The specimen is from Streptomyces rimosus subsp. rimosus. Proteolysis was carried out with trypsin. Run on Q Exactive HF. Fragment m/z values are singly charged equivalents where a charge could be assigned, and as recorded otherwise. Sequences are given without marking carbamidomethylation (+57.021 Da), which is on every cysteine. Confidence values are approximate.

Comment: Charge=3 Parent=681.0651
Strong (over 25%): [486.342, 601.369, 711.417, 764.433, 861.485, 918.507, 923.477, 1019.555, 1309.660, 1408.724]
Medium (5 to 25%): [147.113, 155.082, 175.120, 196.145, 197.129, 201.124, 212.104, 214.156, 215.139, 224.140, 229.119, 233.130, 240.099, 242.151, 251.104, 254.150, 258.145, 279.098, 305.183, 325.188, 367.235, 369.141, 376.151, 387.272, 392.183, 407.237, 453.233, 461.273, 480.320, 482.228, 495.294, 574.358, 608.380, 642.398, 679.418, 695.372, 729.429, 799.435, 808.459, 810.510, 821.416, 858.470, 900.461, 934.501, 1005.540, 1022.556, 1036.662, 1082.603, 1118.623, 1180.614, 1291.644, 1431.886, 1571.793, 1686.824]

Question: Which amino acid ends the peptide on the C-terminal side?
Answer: It is lysine (K).

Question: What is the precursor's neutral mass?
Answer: Result 2040.173 Da; calc: (m/z − 1.00728) × 3.

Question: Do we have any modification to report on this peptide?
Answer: Yes, as follows: cyclisation to pyroglutamate on the N-terminus.

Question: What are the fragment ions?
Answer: y1 (147.113), a2 (212.104), b2 (240.099), internal GVT (258.145), y3 (305.183), internal PNL (325.188), b3 (369.141), y5 (461.273), b4 (482.228), y6 (574.358), y17+++ (601.369), y7 (711.417), b7 (821.416), b8 (934.501), b9 (1005.540), y10 (1036.662), b10 (1118.623), y14 (1431.886)

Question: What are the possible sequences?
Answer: [-17.0265]-QQELKPNLALLVHLGVTGK
Estimated confidence: very high